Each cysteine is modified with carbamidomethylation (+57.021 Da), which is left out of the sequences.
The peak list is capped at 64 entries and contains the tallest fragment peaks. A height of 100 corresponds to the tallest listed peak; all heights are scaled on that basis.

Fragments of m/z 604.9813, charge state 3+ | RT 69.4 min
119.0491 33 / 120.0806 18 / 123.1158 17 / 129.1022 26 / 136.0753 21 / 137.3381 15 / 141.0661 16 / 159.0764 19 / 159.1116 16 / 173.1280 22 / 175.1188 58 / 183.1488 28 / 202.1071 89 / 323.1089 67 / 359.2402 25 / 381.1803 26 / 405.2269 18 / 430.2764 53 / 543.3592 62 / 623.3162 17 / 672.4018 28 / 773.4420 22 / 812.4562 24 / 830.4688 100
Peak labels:
m/z 175.1188: y1
m/z 359.2402: y3
m/z 430.2764: y4
m/z 543.3592: y5
m/z 672.4018: y6
m/z 773.4420: y7
m/z 830.4688: y8
m/z 623.3162: b6
m/z 812.4562: y8-H2O
m/z 141.0661: int. GT-H2O
m/z 159.0764: int. GT
Peptide candidates:
1. VVHDATCSIGTELAALR [99%]
PTMs: only the fixed ones; Formula: C76H129N23O26S; Mass error: +1.2 ppm; Share of listed intensity explained: 52%; Bond coverage: 8 of 16; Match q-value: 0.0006; Precursor neutral mass: 1811.922 Da

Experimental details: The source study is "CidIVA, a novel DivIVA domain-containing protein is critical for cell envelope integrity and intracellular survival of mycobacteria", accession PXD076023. The sample: organism: Mycobacterium smegmatis; material: cell lysate immunoprecipitate; treatment: anti-FLAG pull-down; time: 12 h growth. The sample was digested using trypsin. The instrument was orbitrap, and the fragmentation method was HCD.